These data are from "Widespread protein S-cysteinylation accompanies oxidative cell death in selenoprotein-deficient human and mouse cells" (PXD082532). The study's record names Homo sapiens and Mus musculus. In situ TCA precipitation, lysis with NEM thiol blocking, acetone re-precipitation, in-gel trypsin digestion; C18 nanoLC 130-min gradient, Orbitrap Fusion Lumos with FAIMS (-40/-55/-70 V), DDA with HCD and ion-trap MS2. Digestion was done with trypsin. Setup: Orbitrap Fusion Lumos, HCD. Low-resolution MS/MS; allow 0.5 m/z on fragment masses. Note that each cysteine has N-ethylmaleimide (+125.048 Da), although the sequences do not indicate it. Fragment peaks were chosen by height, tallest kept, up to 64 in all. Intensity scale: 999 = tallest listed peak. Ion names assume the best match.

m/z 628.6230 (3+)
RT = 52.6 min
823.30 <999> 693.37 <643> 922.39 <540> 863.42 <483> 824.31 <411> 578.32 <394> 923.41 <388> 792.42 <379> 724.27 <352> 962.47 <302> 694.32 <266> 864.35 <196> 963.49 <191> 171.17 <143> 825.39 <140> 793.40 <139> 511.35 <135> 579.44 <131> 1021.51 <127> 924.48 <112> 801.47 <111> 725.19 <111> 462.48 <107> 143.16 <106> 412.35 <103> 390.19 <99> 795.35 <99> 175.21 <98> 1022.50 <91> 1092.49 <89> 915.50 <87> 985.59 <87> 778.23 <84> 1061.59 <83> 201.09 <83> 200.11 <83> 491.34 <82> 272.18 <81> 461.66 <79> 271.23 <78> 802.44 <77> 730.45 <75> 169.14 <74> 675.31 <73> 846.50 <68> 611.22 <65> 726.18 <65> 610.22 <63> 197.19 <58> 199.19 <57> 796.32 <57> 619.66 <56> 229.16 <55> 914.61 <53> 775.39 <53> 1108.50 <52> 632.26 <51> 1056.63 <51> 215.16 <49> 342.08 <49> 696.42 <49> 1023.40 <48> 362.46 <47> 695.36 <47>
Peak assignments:
* 175.21 = y1 +R
* 390.19 = y3 +TN
* 491.34 = y4 +T
* 578.32 = y5 +S
* 693.37 = y6 +D
* 792.42 = y7 +V
* 863.42 = y8 +A
* 962.47 = y9 +V
* 1061.59 = y10 +V
* 610.22 = b4
* 724.27 = b5 +N
* 823.30 = b6 +V
* 412.35 = b6²⁺
* 922.39 = b7 +V
* 461.66 = b7²⁺
* 1021.51 = b8 +V
* 511.35 = b8²⁺
* 1092.49 = b9 +A
* 271.23 = y2-H2O
* 272.18 = y2-NH3
* 675.31 = y6-H2O
* 775.39 = y7-NH3
* 201.09 = a1
* 795.35 = a6
* 579.44 = y5 iso1
* 694.32 = y6 iso1
* 725.19 = b5 iso1
* 793.40 = y7 iso1
* 824.31 = b6 iso1
* 864.35 = y8 iso1
* 923.41 = b7 iso1
* 963.49 = y9 iso1
* 1022.50 = b8 iso1
Proposed peptide: CHEDNVVVAVDSTTNR [99%]
Mods: only the fixed ones | Monoisotopic mass: 1882.8479 Da | Matched intensity: 77% | Cleavages seen: 11 of 15 | Organism: Homo sapiens | Order not fixed by the main ion series: C1-D4, T14-N15